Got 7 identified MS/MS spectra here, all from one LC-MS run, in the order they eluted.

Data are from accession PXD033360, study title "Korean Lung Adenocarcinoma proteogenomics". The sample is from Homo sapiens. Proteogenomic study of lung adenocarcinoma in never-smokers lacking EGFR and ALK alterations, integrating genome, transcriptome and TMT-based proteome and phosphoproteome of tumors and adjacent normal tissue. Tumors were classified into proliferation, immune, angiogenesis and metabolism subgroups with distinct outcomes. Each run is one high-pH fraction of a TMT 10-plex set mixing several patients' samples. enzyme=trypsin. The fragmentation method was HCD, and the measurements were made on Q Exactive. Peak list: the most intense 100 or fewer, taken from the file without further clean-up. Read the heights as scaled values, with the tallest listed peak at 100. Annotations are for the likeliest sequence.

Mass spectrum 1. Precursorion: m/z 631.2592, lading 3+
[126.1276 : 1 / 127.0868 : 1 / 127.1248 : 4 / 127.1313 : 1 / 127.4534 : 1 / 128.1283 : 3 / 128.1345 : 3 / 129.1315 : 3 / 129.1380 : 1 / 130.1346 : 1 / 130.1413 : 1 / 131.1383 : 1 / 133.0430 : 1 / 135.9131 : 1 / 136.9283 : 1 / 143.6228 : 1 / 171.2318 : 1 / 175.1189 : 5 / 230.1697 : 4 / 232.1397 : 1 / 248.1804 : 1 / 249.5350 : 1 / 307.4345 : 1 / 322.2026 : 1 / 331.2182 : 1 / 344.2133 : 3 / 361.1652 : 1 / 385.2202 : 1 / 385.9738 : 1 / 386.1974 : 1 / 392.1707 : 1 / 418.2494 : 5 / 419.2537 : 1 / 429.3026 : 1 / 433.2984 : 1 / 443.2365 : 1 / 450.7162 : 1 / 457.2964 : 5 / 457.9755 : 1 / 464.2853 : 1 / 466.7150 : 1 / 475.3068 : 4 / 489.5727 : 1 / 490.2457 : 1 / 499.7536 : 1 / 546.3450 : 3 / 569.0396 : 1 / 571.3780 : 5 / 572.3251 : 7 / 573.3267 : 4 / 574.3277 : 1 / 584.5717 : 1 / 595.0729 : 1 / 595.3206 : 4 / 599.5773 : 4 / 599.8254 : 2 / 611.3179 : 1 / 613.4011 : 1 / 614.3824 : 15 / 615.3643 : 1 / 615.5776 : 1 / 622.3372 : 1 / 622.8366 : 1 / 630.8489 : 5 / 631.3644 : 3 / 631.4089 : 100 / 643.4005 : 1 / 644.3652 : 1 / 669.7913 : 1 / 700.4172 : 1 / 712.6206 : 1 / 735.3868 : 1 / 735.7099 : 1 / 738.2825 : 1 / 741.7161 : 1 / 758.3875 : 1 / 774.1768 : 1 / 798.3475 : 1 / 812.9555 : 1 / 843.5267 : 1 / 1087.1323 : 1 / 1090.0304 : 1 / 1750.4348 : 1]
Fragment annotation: b4 (572.3251), y1 (175.1189), b2 (418.2494), cleaved tag (230.1697), b4 isotope (573.3267), tag reporter (127.1248), tag reporter (128.1345), tag reporter (128.1283), tag reporter (129.1315), tag reporter (131.1383), b1 (331.2182), tag reporter (130.1413), b4 2nd isotope (574.3277), b2 isotope (419.2537), tag reporter (129.1380), b6 (758.3875), y2 (232.1397), tag reporter (127.1313), y3 (392.1707), C(cam) immonium (133.0430), tag reporter (130.1346), tag reporter (126.1276)
Interpretation: (+229.16)-TSPGADGC(+57.02)DTM(+15.99)C(+57.02)C(+57.02)GR with an M+2 precursor
Est. probability: 90%
Close rivals: none
Order not fixed by the main ion series: P3-G4, A5-D6, G7-C12

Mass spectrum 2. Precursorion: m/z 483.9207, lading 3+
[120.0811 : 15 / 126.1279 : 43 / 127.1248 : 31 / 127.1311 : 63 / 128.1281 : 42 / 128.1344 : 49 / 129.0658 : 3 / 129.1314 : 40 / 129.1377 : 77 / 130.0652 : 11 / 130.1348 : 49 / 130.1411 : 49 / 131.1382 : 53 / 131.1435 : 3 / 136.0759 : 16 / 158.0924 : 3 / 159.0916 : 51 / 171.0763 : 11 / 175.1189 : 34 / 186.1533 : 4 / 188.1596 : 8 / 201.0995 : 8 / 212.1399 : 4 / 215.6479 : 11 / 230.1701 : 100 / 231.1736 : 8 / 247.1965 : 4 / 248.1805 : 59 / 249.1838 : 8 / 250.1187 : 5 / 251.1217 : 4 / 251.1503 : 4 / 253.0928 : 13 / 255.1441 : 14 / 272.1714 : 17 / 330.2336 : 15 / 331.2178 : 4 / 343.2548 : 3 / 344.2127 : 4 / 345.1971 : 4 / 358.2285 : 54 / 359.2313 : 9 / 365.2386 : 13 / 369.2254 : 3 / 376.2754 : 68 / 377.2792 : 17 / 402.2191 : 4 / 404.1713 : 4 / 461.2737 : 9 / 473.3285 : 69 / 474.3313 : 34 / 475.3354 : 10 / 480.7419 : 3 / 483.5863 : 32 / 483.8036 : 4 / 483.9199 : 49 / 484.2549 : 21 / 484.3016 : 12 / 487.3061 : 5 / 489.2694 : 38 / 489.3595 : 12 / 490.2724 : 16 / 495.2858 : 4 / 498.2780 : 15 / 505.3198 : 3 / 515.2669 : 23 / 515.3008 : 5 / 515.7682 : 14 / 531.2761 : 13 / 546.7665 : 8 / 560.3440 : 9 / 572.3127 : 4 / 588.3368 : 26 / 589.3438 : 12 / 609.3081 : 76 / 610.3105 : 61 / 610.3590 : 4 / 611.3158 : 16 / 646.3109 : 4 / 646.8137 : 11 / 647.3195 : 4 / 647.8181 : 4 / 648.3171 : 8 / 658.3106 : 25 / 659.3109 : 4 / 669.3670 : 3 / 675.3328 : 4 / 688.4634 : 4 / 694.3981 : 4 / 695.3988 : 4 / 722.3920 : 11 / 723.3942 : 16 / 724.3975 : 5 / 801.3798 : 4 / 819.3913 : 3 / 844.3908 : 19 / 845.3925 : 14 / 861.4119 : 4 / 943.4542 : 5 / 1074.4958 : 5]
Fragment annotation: cleaved tag (230.1701), tag reporter (129.1377), tag reporter (127.1311), b1 (358.2285), tag reporter (131.1382), W immonium (159.0916), tag reporter (130.1411), tag reporter (128.1344), tag reporter (130.1348), p 3+ isotope (483.9199), tag reporter (126.1279), tag reporter (128.1281), tag reporter (129.1314), b2 (489.2694), y1 (175.1189), p 3+ (483.5863), tag reporter (127.1248), b3 (588.3368), y5-NH3 (658.3106), p 3+ 2nd isotope (484.2549), y6-NH3 (844.3908), y2 (272.1714), b2 isotope (490.2724), y4-NH3 (498.2780), a1 (330.2336), y2-NH3 (255.1441), y6-NH3 isotope (845.3925), b3 isotope (589.3438), a3 (560.3440), b1 isotope (359.2313), a2 (461.2737), cleaved tag isotope (231.1736), y7-NH3 (943.4542), y8-NH3 (1074.4958), y4 (515.3008), y6 (861.4119), y5-NH3 isotope (659.3109), y5 (675.3328), internal C(+57.02)SR (404.1713), y7 2+ (480.7419), y1-NH3 (158.0924), tag reporter (131.1435)
Interpretation: (+229.16)-QMVWC(+57.02)SRPR with an M+1 precursor
Est. probability: 99%
Close rivals: none
Order not fixed by the main ion series: S6-R7

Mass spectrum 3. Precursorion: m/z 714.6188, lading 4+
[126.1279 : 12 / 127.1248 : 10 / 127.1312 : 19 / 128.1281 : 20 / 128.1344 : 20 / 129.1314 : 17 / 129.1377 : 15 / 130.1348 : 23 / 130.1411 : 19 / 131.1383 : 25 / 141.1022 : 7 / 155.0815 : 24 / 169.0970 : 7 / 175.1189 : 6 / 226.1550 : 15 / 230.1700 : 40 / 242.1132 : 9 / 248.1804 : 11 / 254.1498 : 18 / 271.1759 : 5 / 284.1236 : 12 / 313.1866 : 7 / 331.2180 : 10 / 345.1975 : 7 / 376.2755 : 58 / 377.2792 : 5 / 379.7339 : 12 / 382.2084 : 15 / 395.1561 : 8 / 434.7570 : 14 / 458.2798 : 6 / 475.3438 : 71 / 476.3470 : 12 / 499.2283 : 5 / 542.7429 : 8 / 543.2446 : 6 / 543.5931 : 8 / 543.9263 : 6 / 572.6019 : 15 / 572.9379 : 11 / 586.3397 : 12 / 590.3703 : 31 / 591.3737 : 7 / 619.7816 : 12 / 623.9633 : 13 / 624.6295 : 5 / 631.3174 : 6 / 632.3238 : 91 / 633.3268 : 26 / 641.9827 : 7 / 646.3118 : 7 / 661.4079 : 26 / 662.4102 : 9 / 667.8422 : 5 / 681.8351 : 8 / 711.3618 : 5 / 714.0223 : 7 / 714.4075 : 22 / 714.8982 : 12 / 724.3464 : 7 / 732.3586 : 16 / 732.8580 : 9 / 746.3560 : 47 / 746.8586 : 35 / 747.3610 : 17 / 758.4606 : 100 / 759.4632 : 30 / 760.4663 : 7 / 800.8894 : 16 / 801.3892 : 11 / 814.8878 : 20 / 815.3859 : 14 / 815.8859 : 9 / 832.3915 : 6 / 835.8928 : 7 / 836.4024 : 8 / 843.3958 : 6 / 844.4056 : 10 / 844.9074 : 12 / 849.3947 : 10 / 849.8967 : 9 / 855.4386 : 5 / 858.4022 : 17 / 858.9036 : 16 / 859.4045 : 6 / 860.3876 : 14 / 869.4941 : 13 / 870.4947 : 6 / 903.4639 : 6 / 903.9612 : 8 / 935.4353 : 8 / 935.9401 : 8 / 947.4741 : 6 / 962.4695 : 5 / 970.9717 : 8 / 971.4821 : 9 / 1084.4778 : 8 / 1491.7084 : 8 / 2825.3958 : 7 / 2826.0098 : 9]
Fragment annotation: y5 (758.4606), b3 (632.3238), y2 (475.3438), y1 (376.2755), b10 2+ (746.3560), cleaved tag (230.1700), b10 2+ isotope (746.8586), y3 (590.3703), y5 isotope (759.4632), y4 (661.4079), b3 isotope (633.3268), tag reporter (131.1383), internal PG (155.0815), tag reporter (130.1348), tag reporter (128.1344), b11 2+ (814.8878), tag reporter (128.1281), tag reporter (127.1312), tag reporter (130.1411), internal PGV (254.1498), b12 2+ (858.4022), tag reporter (129.1314), b10 2+ 2nd isotope (747.3610), b12 2+ isotope (858.9036), internal PGVQ (382.2084), b12 3+ (572.6019), tag reporter (129.1377), y6-H2O 2+ (434.7570), b11 2+ isotope (815.3859), b14 3+ (623.9633), y6-NH3 (869.4941), tag reporter (126.1279), internal PAD (284.1236), y2 isotope (476.3470), y5 2+ (379.7339), b12 3+ isotope (572.9379), tag reporter (127.1248), b1 (331.2180), b12-H2O 2+ (849.3947), b12-H2O 2+ isotope (849.8967), b11 2+ 2nd isotope (815.8859), internal SPG (242.1132), y4 isotope (662.4102), b9 2+ (681.8351), b14 2+ (935.4353), b14 2+ isotope (935.9401), b11 3+ (543.5931), b10 (1491.7084), internal PA (169.0970), y3 isotope (591.3737), internal PA-CO (141.1022), y5 2nd isotope (760.4663), b8 2+ (631.3174), b11 3+ isotope (543.9263), b12 2+ 2nd isotope (859.4045), y6-NH3 isotope (870.4947), y1 isotope (377.2792)
Interpretation: (+229.16)-TWDWRETGTEHSPGVQPADVK(+229.16) with an M+1 precursor
Est. probability: 99%
Close rivals: none
Order not fixed by the main ion series: W2-D3, W4-G8, P13-G14, V15-Q16

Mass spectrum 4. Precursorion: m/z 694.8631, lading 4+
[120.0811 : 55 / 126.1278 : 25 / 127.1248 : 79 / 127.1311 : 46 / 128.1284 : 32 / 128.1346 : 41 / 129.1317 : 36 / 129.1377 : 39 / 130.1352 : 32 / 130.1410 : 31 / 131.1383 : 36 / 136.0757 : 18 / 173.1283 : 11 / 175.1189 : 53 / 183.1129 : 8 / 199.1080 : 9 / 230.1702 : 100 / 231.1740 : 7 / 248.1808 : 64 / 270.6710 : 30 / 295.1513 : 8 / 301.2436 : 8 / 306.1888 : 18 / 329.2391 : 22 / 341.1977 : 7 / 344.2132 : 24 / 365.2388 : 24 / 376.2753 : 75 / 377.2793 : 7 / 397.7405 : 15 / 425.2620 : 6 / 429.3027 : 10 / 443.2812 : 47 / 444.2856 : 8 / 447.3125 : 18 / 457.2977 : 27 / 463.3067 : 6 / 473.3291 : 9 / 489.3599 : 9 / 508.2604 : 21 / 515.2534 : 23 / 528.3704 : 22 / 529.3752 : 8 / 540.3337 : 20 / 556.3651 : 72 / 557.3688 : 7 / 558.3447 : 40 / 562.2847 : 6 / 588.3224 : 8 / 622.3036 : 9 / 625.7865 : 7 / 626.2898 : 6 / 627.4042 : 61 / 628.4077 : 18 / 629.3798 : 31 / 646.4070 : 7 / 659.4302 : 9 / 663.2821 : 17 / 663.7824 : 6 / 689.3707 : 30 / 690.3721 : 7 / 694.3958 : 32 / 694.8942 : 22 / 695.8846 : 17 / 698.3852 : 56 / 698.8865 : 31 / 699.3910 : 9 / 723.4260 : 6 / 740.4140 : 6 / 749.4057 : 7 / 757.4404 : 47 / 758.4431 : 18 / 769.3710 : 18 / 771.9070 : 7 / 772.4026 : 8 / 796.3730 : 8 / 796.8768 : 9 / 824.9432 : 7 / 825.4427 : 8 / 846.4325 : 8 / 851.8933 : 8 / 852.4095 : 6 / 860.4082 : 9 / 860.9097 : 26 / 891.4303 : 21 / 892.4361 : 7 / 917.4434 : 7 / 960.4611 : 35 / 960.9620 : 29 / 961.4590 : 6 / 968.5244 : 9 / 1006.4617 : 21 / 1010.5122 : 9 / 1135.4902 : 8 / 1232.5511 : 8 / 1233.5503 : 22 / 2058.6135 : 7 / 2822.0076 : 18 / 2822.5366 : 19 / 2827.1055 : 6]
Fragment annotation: cleaved tag (230.1702), tag reporter (127.1248), F immonium (120.0811), y1 (175.1189), b5 (757.4404), tag reporter (127.1311), tag reporter (128.1346), b3 (558.3447), tag reporter (129.1377), tag reporter (129.1317), tag reporter (131.1383), y15 2+ (960.4611), tag reporter (128.1284), tag reporter (130.1352), tag reporter (130.1410), b4 (629.3798), y15 2+ isotope (960.9620), b2 (457.2977), y13 2+ isotope (860.9097), tag reporter (126.1278), b1 (344.2132), y9-NH3 (1233.5503), b3-H2O (540.3337), b5 isotope (758.4431), a2 (429.3027), y13 2+ (860.4082), y12 2+ isotope (796.8768), y12 2+ (796.3730), y13-NH3 2+ (851.8933), y4 (588.3224), y9 2+ (625.7865), cleaved tag isotope (231.1740), b5-NH3 (740.4140), y9 2+ isotope (626.2898), y15 2+ 2nd isotope (961.4590)
Interpretation: (+229.16)-NITAQVSIQNNLFEEQERQER with an M+1 precursor
Est. probability: 99%
Close rivals: none
Order not fixed by the main ion series: S7-I8, N10-L12, F13-E17, R18-E20

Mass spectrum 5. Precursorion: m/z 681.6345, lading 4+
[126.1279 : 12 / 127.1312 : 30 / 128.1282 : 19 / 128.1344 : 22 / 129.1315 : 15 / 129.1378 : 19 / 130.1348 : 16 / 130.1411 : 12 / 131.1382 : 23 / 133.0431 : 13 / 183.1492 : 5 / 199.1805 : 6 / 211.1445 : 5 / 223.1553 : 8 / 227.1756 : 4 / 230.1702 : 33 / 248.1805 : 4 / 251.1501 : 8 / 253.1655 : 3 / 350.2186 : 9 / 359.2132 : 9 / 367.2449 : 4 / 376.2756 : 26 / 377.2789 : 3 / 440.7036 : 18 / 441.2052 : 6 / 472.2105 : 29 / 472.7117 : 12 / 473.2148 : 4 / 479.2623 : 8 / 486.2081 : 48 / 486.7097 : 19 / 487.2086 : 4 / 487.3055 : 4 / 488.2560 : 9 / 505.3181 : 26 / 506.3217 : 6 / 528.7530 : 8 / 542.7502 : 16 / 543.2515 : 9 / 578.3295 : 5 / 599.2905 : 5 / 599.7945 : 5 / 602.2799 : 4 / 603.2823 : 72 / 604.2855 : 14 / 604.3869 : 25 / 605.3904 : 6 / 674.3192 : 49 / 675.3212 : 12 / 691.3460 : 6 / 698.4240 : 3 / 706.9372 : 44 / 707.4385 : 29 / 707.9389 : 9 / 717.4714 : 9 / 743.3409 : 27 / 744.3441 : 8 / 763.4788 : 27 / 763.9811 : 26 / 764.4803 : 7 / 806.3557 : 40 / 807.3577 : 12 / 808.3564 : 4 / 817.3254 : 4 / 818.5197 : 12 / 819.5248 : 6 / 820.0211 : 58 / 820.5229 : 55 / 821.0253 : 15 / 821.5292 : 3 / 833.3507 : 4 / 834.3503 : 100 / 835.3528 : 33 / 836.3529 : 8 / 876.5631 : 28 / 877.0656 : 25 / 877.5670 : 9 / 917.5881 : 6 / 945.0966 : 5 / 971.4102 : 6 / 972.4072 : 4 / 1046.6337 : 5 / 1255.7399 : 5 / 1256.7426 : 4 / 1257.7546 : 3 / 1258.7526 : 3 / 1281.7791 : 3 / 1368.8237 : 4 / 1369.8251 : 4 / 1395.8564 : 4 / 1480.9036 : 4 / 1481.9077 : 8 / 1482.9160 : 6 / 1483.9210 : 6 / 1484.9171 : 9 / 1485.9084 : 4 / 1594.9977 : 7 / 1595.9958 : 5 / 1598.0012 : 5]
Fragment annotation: b5 (834.3503), b3 (603.2823), y12 2+ (820.0211), y12 2+ isotope (820.5229), b4 (674.3192), b6 2+ (486.2081), y10 2+ (706.9372), a5 (806.3557), cleaved tag (230.1702), b5 isotope (835.3528), tag reporter (127.1312), y10 2+ isotope (707.4385), y13 2+ (876.5631), y11 2+ (763.4788), y1 (376.2756), y2 (505.3181), y11 2+ isotope (763.9811), y3 (604.3869), y13 2+ isotope (877.0656), tag reporter (131.1382), tag reporter (128.1344), tag reporter (129.1378), b6 2+ isotope (486.7097), tag reporter (128.1282), b7 2+ (542.7502), tag reporter (130.1348), y12 2+ 2nd isotope (821.0253), tag reporter (129.1315), b3 isotope (604.2855), C(cam) immonium (133.0431), a5 isotope (807.3577), tag reporter (126.1279), tag reporter (130.1411), b4 isotope (675.3212), y5 (818.5197), y10 2+ 2nd isotope (707.9389), b1 (359.2132), y13 2+ 2nd isotope (877.5670), y4 (717.4714), b7 2+ isotope (543.2515), b2 (488.2560), b5 2nd isotope (836.3529), internal HL-CO (223.1553), internal HL (251.1501), y11 2+ 2nd isotope (764.4803), y5 isotope (819.5248), y3 isotope (605.3904), internal LI-CO (199.1805), y6 (917.5881), y2 isotope (506.3217), b6 (971.4102), y7 (1046.6337), b8 2+ (599.2905), y14 2+ (945.0966), internal IP-CO (183.1492), b8 2+ isotope (599.7945), internal IP (211.1445), internal LI (227.1756), y2-H2O (487.3055), b6 2+ 2nd isotope (487.2086), b6 isotope (972.4072), internal PLR (367.2449), a5 2nd isotope (808.3564), y12 2+ 3rd isotope (821.5292), y1 isotope (377.2789), y10-NH3 2+ (698.4240), y2 2+ (253.1655)
Interpretation: (+229.16)-EEDAC(+57.02)HLIIPLREVTIVEK(+229.16) with an M+1 precursor
Est. probability: 99%
Close rivals: none
Order not fixed by the main ion series: P10-R12

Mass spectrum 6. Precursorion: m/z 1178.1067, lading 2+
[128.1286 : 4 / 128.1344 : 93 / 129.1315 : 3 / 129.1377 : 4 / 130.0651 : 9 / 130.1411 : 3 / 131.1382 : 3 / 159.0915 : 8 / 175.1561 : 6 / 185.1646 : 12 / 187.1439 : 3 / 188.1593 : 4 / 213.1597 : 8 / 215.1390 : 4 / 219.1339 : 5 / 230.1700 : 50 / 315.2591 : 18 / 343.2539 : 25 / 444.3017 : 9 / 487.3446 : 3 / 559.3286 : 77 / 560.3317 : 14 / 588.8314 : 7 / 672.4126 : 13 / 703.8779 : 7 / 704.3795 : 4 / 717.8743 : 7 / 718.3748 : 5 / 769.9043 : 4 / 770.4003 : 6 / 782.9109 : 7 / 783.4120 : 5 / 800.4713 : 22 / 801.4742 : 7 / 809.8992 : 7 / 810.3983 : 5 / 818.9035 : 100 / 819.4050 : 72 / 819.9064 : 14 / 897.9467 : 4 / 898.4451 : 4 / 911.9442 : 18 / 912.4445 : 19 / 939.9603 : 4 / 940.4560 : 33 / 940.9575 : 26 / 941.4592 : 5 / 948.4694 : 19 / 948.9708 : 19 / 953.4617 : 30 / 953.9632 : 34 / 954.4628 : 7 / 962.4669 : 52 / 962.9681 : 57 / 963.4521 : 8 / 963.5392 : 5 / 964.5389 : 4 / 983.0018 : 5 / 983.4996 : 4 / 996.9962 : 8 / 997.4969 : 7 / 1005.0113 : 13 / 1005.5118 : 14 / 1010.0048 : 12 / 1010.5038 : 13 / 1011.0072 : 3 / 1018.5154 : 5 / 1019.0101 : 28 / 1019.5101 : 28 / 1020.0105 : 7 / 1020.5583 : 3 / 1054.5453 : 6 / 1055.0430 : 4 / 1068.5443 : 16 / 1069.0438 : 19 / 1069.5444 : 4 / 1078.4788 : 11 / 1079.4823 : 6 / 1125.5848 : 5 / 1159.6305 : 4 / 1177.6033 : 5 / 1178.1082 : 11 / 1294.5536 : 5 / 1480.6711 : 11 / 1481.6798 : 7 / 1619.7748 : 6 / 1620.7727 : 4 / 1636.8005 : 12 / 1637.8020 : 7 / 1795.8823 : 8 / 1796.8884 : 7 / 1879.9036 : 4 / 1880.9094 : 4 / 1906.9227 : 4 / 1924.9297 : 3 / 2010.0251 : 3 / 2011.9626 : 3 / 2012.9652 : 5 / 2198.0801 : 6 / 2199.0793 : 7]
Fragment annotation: b12 2+ (818.9035), tag reporter (128.1344), b3 (559.3286), b12 2+ isotope (819.4050), b14 2+ isotope (962.9681), b14 2+ (962.4669), cleaved tag (230.1700), b14-H2O 2+ isotope (953.9632), b14-H2O 2+ (953.4617), b15 2+ (1019.0101), b15 2+ isotope (1019.5101), b1 (343.2539), b5 (800.4713), b16 2+ isotope (1069.0438), b13 2+ isotope (912.4445), b13 2+ (911.9442), a1 (315.2591), b16 2+ (1068.5443), b3 isotope (560.3317), b12 2+ 2nd isotope (819.9064), b15-H2O 2+ isotope (1010.5038), b4 (672.4126), b12 (1636.8005), b15-H2O 2+ (1010.0048), internal IV-CO (185.1646), p 2+ isotope (1178.1082), b2 (444.3017), internal IV (213.1597), W immonium (159.0915), y15 (1795.8823), b14-H2O 2+ 2nd isotope (954.4628), b12-H2O 2+ (809.8992), b15 2+ 2nd isotope (1020.0105), b12 isotope (1637.8020), b10 2+ (717.8743), y15 isotope (1796.8884), b5 isotope (801.4742), b12-NH3 (1619.7748), b6 (963.5392), y2 (219.1339), b10 2+ isotope (718.3748), p 2+ (1177.6033), b12-H2O 2+ isotope (810.3983), y17 isotope (2012.9652), b12-NH3 isotope (1620.7727), b16 2+ 2nd isotope (1069.5444), b8-NH3 (1159.6305), internal TI (215.1390), tag reporter (129.1377), tag reporter (128.1286), b6 isotope (964.5389), internal TI-CO (187.1439), b15-H2O 2+ 2nd isotope (1011.0072), tag reporter (129.1315), b7 (1020.5583), y17 (2011.9626), tag reporter (130.1411), tag reporter (131.1382)
Interpretation: (+229.16)-LTDIQYGREESDWTIVLS with an M+1 precursor
Est. probability: 99%
Close rivals: none
Order not fixed by the main ion series: R8-E10, S11-D12, L17-S18

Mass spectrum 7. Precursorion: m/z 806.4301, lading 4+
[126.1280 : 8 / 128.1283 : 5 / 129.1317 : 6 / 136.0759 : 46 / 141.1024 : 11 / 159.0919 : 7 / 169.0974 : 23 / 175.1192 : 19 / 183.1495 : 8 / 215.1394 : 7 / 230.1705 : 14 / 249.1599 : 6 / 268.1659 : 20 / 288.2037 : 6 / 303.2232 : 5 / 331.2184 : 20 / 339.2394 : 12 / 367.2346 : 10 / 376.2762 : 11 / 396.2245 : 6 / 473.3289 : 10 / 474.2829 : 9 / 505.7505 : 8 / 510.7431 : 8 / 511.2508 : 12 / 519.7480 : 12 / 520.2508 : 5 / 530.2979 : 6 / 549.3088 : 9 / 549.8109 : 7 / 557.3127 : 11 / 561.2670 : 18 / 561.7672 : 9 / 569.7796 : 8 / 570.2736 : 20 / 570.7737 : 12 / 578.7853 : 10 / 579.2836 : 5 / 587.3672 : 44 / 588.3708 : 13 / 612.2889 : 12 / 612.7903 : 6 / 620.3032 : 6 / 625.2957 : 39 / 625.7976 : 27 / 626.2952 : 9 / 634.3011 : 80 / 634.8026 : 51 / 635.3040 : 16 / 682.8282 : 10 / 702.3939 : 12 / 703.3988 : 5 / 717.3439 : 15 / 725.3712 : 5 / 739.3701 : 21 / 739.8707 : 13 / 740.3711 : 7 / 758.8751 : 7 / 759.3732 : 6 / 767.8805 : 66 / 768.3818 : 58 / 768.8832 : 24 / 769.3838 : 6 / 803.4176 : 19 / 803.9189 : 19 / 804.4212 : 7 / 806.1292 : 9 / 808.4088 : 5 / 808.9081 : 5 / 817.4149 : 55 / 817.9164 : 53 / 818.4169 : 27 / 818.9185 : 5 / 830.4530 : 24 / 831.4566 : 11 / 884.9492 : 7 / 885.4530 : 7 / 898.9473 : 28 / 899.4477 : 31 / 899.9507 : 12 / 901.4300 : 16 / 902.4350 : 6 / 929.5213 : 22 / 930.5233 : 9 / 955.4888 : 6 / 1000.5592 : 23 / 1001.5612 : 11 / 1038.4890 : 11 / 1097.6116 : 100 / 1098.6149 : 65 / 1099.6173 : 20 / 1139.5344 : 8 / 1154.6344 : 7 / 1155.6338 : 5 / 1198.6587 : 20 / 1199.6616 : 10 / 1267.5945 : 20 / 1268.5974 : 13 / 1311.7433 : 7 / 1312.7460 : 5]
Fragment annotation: y9 (1097.6116), b9 2+ (634.3011), b12 2+ (767.8805), y9 isotope (1098.6149), b12 2+ isotope (768.3818), b13 2+ (817.4149), b13 2+ isotope (817.9164), b9 2+ isotope (634.8026), Y immonium (136.0759), y4 (587.3672), b9-H2O 2+ (625.2957), b14 2+ isotope (899.4477), b14 2+ (898.9473), b9-H2O 2+ isotope (625.7976), b13 2+ 2nd isotope (818.4169), y6 (830.4530), b12 2+ 2nd isotope (768.8832), internal PA (169.0974), y8 (1000.5592), y7 (929.5213), b11 2+ (739.3701), y9 2nd isotope (1099.6173), b1 (331.2184), b9 (1267.5945), internal PLG (268.1659), b8 2+ (570.2736), y10 (1198.6587), y1 (175.1192), b8-H2O 2+ (561.2670), b9 2+ 2nd isotope (635.3040), b6 (901.4300), b4 (717.3439), cleaved tag (230.1705), y4 isotope (588.3708), b9 isotope (1268.5974), b11 2+ isotope (739.8707), b7 2+ (519.7480), b14 2+ 2nd isotope (899.9507), internal PAVQD (511.2508), y5 (702.3939), b8 2+ isotope (570.7737), b3 (557.3127), internal PA-CO (141.1024), y8 isotope (1001.5612), b7 (1038.4890), y6 isotope (831.4566), internal PLGV (367.2346), y10 isotope (1199.6616), b10 2+ (682.8282), y9 2+ (549.3088), b8-H2O 2+ isotope (561.7672), y3 (474.2829), y7 isotope (930.5233), b9-H2O 2+ 2nd isotope (626.2952), b7-H2O 2+ (510.7431), tag reporter (126.1280), b8 (1139.5344), y11 (1311.7433), W immonium (159.0919), internal LT (215.1394), b12-H2O 2+ (758.8751), b11 2+ 2nd isotope (740.3711), y9 2+ isotope (549.8109), b6 isotope (902.4350), b15 2+ (955.4888), b12-H2O 2+ isotope (759.3732), internal PLGVY (530.2979), y2 (288.2037), tag reporter (129.1317), internal QPLG (396.2245), b12 2+ 3rd isotope (769.3838), y11 isotope (1312.7460), b13-H2O 2+ isotope (808.9081), a1 (303.2232), b13 2+ 3rd isotope (818.9185), y5 isotope (703.3988), b7 2+ isotope (520.2508), b13-H2O 2+ (808.4088), tag reporter (128.1283)
Interpretation: (+229.16)-TPEC(+57.02)PSHTQPLGVYLLTPAVQDLWLR with an M+2 precursor
Est. probability: 99%
Close rivals: none
Order not fixed by the main ion series: P2-E3, P5-S6